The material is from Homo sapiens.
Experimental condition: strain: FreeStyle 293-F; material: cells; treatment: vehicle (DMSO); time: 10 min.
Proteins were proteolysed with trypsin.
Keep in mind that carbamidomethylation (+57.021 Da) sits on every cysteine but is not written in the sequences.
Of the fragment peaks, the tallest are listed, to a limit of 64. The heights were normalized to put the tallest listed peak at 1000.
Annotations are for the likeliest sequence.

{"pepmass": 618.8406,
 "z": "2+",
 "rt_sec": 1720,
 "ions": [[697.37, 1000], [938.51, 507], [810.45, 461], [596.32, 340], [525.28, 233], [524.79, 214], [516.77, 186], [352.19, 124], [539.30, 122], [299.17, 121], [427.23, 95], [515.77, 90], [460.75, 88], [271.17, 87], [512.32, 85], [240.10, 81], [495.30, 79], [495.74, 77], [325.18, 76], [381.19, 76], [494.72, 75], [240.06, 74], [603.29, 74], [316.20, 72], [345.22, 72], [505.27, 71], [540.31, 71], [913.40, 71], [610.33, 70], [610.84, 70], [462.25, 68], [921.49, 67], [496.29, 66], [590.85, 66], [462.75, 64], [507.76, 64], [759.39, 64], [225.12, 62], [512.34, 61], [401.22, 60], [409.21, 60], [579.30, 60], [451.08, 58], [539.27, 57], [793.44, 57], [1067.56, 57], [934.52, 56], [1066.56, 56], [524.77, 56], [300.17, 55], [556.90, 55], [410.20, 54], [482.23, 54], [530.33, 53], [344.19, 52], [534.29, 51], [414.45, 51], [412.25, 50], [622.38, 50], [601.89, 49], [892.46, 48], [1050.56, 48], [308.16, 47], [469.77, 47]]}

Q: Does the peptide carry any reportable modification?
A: No reportable modification.

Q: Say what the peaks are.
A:
271.17,a3
299.17,b3
345.22,y3
410.20,b4-NH3
427.23,b4
460.75,y9-H2O²⁺
469.77,y9²⁺
512.32,a5
524.79,y10-H2O²⁺
525.28,y10-NH3²⁺
539.30,y5
540.31,b5
579.30,y6-NH3
596.32,y6
610.33,p-NH3²⁺
697.37,y7
793.44,y8-NH3
810.45,y8
892.46,b9
921.49,y9-NH3
938.51,y9
1066.56,y10
1067.56,y10 iso1

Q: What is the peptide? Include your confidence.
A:
  GLQQITGHGGLR (99%)